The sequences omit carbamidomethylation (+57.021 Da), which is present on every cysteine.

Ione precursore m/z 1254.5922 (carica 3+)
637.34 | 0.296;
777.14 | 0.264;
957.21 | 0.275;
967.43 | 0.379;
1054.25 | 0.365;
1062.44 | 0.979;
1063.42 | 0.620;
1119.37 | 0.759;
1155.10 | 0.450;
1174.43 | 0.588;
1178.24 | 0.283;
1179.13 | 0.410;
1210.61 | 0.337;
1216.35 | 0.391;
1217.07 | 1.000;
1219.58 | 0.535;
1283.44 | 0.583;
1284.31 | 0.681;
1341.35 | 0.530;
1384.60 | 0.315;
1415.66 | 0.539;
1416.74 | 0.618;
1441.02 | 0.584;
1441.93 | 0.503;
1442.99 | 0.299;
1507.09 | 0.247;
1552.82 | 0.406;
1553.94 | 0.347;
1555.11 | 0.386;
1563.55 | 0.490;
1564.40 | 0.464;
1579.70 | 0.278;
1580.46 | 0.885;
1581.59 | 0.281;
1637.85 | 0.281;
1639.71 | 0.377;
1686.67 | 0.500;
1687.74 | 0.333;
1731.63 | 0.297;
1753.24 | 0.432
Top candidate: NNASTDYDLSDKSIN[Deamidated]PLGGFVHYGEVTNDFVMLK 80%
Measured neutral mass: 3760.755 Da
Assigned peaks:
* 637.34 = y5
* 967.43 = y8
* 1415.66 = y12
* 1552.82 = y13
* 957.21 = y17^2
* 1062.44 = y19^2
* 1119.37 = y20^2
* 1219.58 = y22^2
* 1341.35 = y24^2
* 1384.60 = y25^2
* 1441.02 = y26^2
* 1580.46 = y28^2
* 1637.85 = y29^2
* 1731.63 = y31^2
* 1155.10 = y31^3
* 1639.71 = b15
* 1174.43 = b22^2
* 1284.31 = b24^2
* 1563.55 = b29^2
* 1686.67 = b31^2
* 777.14 = y13^2 or b22-18^3
* 1553.94 = y13 isotope

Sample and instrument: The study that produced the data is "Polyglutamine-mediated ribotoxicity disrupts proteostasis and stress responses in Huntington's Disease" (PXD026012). Species in the dataset: Homo sapiens and Mus musculus. The study asks how polyglutamine-expanded huntingtin disrupts translation, leading to ribosome pausing, collisions and eIF5A depletion in Huntington's disease models. Proteomics was done on isolated polysomes, including RNase-digested polysomes, and on detergent-resistant aggregate fractions from HD mouse brain and cultured cells. The protease here was trypsin. Fragment tolerance: 0.5 m/z.